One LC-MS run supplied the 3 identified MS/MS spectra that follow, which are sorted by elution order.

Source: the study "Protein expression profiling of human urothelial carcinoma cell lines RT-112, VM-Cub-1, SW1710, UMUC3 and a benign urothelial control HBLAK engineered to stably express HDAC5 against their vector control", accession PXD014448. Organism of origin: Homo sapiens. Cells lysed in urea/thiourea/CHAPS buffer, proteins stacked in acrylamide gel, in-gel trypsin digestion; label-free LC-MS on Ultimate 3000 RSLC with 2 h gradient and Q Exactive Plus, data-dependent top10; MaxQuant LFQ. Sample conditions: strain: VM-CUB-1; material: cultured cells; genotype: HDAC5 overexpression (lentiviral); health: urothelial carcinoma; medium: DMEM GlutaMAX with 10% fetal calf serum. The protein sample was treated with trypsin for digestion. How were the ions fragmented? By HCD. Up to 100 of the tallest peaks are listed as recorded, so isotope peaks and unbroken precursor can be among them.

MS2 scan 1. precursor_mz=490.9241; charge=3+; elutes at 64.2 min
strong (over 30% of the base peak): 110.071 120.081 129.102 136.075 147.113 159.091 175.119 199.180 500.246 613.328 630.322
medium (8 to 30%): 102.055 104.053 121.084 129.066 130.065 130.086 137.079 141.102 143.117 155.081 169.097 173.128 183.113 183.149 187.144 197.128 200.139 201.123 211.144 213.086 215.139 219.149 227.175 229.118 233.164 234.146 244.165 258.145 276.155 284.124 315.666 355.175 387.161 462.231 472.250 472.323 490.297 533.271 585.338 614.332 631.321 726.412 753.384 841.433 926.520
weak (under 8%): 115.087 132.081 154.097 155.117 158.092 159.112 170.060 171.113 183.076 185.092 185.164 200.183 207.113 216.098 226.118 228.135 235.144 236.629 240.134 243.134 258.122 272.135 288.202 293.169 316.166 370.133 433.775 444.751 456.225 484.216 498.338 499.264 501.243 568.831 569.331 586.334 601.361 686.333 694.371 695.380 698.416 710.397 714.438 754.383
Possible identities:
* DRDLLLDPAWEK | 99%
Stretches of unproven order: D1-R2
Peak labels: 147.113 [y1], 276.155 [y2], 462.231 [y3], 533.271 [y4], 630.322 [y5], 315.666 [y5++], 272.135 [b2], 387.161 [b3], 500.246 [b4], 613.328 [b5], 726.412 [b6], 841.433 [b7], 129.102 [y1-H2O], 130.086 [y1-NH3], 258.145 [y2-H2O], 370.133 [b3-NH3], 472.250 [a4], 585.338 [a5], 698.416 [a6], 284.124 [int. DPA], 355.175 [int. PAW], 484.216 [int. PAWE], 102.055 [immonium E], 159.091 [immonium W], 316.166 [y5++ isotope], 614.332 [b5 isotope], 631.321 [y5 isotope]

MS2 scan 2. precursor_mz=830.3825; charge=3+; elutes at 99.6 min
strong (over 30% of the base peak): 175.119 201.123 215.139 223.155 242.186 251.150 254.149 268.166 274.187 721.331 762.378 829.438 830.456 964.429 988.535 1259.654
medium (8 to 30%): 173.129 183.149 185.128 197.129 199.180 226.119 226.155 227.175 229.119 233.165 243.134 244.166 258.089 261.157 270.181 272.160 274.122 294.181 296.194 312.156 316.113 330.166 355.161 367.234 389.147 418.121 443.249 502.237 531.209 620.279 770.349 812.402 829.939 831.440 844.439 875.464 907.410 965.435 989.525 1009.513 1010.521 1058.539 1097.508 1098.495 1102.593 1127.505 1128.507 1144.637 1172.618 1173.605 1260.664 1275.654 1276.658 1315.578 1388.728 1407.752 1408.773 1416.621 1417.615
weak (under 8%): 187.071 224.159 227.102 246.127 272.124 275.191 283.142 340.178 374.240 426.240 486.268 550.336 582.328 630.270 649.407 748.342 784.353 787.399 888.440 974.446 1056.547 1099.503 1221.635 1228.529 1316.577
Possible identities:
* [+57.0215]-LVSSPC[+57.0215]C[+57.0215]IVTSTYGWTANMER | 85%
Stretches of unproven order: L1-V2, S3-I8, A17-E20
Peak labels: 175.119 [y1], 620.279 [y5], 721.331 [y6], 907.410 [y7], 964.429 [y8], 1127.505 [y9], 1228.529 [y10], 1315.578 [y11], 1416.621 [y12], 270.181 [b2], 974.446 [b8], 426.240 [b4-H2O], 242.186 [a2], 965.435 [y8 isotope], 1128.507 [y9 isotope], 1316.577 [y11 isotope], 1417.615 [y12 isotope]

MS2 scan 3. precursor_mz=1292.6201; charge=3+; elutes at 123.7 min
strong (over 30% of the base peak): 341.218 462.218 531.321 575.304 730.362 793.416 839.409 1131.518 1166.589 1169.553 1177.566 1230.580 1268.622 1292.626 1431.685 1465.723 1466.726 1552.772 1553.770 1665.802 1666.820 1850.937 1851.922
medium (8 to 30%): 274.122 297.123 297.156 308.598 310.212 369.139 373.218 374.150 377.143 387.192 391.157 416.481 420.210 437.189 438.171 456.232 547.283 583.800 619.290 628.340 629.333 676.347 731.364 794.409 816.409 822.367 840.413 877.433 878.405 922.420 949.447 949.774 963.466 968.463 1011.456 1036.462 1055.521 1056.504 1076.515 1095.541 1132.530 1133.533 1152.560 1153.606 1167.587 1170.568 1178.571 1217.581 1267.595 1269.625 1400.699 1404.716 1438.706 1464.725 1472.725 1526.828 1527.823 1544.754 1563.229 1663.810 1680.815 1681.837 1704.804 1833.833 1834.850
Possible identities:
* VIQQESYTYKDPITEFVEC[+57.0215]LYVNFDFDGAQKK picked at isotope +1 | 85%
Stretches of unproven order: V1-Q3, Q4-T8, Y9-T14, E15-V17, F24-D25, F26-D27, G28-K32
Peak labels: 531.321 [y5], 793.416 [y7], 1055.521 [y9], 1169.553 [y10], 1268.622 [y11], 1431.685 [y12], 1544.754 [y13], 1704.804 [y14], 1833.833 [y15], 341.218 [b3], 949.447 [b8], 1666.820 [b14], 628.340 [y6-H2O], 629.333 [y6-NH3], 963.466 [b16-NH3++], 377.143 [int. NFD], 391.157 [int. FDGA], 1269.625 [y11 isotope], 1834.850 [y15 isotope]